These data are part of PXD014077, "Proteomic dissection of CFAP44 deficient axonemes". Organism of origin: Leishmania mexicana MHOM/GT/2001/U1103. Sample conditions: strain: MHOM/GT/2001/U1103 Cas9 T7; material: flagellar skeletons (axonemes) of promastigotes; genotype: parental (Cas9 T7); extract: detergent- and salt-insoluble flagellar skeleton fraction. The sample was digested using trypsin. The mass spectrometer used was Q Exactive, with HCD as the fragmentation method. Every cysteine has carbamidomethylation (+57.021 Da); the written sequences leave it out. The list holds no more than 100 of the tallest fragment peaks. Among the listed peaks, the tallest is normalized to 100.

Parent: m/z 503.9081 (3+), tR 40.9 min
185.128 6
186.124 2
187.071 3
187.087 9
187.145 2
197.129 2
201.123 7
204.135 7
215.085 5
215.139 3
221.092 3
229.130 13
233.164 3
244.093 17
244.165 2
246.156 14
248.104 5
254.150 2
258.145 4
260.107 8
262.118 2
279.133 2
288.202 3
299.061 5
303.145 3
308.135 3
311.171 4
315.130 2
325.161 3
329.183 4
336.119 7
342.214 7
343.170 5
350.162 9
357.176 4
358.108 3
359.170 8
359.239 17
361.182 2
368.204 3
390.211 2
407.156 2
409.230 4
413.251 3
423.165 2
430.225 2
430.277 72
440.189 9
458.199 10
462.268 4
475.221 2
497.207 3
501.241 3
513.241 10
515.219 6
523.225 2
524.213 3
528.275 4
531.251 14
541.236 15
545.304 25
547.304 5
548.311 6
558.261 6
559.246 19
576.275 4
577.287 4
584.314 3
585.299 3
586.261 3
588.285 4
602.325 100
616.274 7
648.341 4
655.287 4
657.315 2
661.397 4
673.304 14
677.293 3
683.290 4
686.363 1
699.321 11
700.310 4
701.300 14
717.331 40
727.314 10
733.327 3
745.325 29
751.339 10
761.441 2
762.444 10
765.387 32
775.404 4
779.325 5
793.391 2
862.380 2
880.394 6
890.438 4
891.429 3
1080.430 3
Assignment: EGRDTWYGDALAR
ID confidence: 0.99
Mods: none
Elemental formula: C65H96N20O22
Theoretical neutral mass: 1508.7008 Da
Precursor mass error: +1.1 ppm
Intensity explained: 61%
Cleavages seen: 10 of 12
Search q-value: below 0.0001
Residues the ladder does not order: E1-G2, A12-R13
Assigned peaks:
246.16: y2
359.24: y3
430.28: y4
545.30: y5
602.33: y6
765.39: y7
187.07: b2
343.17: b3
458.20: b4
559.25: b5
745.33: b6
1080.43: b9
229.13: y2-17
342.21: y3-17
413.25: y4-17
528.28: y5-17
584.31: y6-18
585.30: y6-17
325.16: b3-18
440.19: b4-18
221.09: b4-17^2+
541.24: b5-18
727.31: b6-18
531.25: a5
717.33: a6
185.13: int(AL)
244.09: int(GDA)
336.12: int(YGD)
357.18: int(GDAL)
407.16: int(YGDA)